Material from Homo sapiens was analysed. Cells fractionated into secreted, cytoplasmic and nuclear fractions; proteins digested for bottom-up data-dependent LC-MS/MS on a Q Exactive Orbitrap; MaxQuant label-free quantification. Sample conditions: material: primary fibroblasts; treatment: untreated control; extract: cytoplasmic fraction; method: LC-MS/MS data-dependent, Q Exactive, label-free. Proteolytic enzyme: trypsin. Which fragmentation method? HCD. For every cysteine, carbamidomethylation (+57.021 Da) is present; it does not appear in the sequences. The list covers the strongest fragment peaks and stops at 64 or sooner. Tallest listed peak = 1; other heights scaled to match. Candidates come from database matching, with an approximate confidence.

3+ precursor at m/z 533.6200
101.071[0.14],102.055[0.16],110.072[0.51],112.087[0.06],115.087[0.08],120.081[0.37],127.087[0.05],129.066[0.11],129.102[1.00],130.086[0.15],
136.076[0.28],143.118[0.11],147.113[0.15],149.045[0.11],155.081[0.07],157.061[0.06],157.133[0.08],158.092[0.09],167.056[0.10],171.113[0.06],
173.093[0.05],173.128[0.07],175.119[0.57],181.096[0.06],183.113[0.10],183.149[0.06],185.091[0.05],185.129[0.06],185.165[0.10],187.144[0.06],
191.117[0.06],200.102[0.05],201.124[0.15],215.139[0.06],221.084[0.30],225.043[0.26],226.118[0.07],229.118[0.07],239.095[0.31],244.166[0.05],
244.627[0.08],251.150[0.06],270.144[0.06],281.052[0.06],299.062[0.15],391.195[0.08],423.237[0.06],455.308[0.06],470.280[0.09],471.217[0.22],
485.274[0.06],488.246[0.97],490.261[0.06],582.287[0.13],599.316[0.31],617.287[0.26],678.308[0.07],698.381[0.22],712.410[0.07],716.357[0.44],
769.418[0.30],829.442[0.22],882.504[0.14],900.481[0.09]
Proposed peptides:
1) KVGAENVAIVEPSER at M+1 | probable, 90%
Modifications: none
Species: Homo sapiens
Observed mass: 1597.838 Da (M+1 peak)
Residues whose order the peaks leave open: K1-E5, S13-E14
Annotation: 175.119 y_1, 391.195 y_3, 488.246 y_4, 244.627 y_4^2, 617.287 y_5, 716.357 y_6, 829.442 y_7, 900.481 y_8, 485.274 b_5, 599.316 b_6, 698.381 b_7, 769.418 b_8, 882.504 b_9, 158.092 y_1-NH3, 471.217 y_4-NH3, 582.287 b_6-NH3, 102.055 imm(E), 112.087 imm(R-NH3)